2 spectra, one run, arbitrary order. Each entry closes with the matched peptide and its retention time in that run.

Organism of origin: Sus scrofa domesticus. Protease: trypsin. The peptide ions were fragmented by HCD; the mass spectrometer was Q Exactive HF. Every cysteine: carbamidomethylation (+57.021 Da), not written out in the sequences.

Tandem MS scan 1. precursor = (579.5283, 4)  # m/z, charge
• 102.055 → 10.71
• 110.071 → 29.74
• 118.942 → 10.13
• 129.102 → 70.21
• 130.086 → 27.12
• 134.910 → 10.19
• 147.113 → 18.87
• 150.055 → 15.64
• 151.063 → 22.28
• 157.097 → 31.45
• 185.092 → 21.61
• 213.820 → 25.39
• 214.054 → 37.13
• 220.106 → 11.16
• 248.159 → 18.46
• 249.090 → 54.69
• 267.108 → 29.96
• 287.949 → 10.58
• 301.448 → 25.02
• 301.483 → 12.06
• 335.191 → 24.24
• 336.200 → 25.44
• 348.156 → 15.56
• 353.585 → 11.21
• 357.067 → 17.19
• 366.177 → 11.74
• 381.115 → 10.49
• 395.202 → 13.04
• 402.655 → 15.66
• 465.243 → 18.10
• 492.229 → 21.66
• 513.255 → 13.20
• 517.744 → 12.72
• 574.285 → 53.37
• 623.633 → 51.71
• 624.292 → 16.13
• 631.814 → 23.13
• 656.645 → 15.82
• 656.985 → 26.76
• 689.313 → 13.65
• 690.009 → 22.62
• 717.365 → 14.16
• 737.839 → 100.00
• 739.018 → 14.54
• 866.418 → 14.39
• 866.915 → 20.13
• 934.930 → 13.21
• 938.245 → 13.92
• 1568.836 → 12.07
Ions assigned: 737.839 y14++, 129.102 y1-H2O+, 249.090 b2+, 574.285 y11++, 623.633 y17+++, 267.108 internal HE, 110.071 immonium H, 130.086 y1-NH3+, 656.985 y18+++ 13C, 336.200 internal VVH, 335.191 y3+, 492.229 y14+++, 185.092 b2-CH4SO+, 866.915 y16++ 13C, 147.113 y1+, 248.159 y2+, 465.243 internal VVHE, 656.645 y18+++, 348.156 b3+, 866.418 y16++, 689.313 y13++, 934.930 y17++, 395.202 internal HEK, 517.744 y10++, 366.177 internal VHE, 102.055 immonium E
Proposed sequence: TM[Oxidation]VVHEKPDDLGRGGNEESTK
Match confidence: 99%
Lower-ranked matches: none
Recorded at 34.7 min

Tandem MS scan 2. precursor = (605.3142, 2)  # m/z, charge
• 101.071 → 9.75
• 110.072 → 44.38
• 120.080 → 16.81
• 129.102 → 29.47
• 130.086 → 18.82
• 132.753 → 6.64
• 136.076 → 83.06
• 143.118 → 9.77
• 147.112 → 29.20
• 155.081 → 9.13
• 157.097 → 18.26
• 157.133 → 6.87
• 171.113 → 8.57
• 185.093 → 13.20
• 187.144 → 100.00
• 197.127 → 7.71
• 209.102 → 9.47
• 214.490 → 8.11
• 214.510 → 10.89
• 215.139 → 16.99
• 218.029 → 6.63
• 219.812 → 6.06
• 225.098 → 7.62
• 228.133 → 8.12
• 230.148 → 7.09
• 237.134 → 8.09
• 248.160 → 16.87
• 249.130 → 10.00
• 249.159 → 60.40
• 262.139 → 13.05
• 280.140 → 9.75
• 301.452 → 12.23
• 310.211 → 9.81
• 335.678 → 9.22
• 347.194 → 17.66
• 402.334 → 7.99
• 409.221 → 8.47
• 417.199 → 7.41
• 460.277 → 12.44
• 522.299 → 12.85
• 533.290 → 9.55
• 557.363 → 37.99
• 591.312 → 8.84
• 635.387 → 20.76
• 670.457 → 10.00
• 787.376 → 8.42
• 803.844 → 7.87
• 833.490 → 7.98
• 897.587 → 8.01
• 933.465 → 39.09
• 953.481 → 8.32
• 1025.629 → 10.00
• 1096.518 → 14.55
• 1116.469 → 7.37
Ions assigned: 136.076 immonium Y, 249.159 a2+, 933.465 y9+, 129.102 y1-H2O+, 147.112 y1+, 130.086 y1-NH3+, 347.194 y3+, 1096.518 y10+, 460.277 y4+, 591.312 y5+, 228.133 internal GGL
Proposed sequence: IYGGLDMLAEK
Match confidence: 99%
Lower-ranked matches: none
Recorded at 101.5 min